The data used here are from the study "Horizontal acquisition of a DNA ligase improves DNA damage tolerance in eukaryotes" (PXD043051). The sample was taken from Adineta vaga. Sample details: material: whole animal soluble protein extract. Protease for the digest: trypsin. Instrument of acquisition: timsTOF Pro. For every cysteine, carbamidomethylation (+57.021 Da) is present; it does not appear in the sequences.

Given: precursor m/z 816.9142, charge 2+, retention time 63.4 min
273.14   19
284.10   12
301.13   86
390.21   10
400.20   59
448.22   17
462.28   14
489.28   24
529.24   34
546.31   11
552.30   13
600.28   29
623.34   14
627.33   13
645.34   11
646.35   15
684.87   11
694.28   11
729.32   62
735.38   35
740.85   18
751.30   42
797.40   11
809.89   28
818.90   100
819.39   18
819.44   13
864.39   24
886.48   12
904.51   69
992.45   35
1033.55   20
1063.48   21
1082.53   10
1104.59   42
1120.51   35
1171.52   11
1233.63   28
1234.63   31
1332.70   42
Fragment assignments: a2+ = 273.14, b2+ = 301.13, b3+ = 400.20, b4+ = 529.24, y4+ = 552.30, b5+ = 600.28, y5+ = 623.34, b6+ = 729.32, y13++ = 735.38, y8+ = 904.51, y9+ = 1033.55, y10+ = 1104.59, y11+ = 1233.63, y11+ M+1 = 1234.63, y12+ = 1332.70
Candidates, best first:
1. YHVEAEPALAFVMR (0.99)
Molecular formula: C75H113N19O20S
Calculated monoisotopic mass: 1631.8130 Da
Cleavages seen: 8 of 13
Measured neutral mass: 1631.814 Da
Specificity: one end was not made by the enzyme